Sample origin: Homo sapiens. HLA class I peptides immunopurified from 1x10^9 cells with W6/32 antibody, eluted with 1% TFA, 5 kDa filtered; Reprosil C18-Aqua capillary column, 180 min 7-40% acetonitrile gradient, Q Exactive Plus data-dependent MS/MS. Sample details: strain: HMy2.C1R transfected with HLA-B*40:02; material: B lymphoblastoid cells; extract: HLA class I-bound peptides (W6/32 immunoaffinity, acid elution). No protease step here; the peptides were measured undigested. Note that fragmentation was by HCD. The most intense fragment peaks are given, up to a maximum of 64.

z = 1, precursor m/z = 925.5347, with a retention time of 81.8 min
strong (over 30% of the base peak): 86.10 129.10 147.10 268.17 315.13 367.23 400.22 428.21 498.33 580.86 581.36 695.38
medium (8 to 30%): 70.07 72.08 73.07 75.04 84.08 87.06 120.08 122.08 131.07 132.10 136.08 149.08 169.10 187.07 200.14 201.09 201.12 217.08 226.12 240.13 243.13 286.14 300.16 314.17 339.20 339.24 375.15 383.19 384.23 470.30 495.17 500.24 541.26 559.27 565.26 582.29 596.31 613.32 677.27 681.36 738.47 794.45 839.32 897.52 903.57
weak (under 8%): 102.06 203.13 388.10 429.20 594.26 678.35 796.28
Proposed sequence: AENIPAVVI (confident)
Modified residues: none
Theoretical neutral mass: 924.5280 Da
Mass error: -0.7 ppm
Intensity explained: 45%
Backbone bonds with an ion: 6 of 8
Species: Homo sapiens
Observed mass: 924.527 Da
Order not shown by the fragments: A1-E2, P5-A6
Peak assignments:
- 70.07: imm P
- 72.08: imm V
- 86.10: imm L/I
- 87.06: imm N
- 102.06: imm E
- 132.10: y1
- 201.09: b2
- 268.17: internal-PAV
- 315.13: b3
- 367.23: internal-PAVV
- 400.22: a4
- 428.21: b4
- 498.33: y5
- 596.31: b6
- 678.35: b7-NH3
- 695.38: b7
- 794.45: b8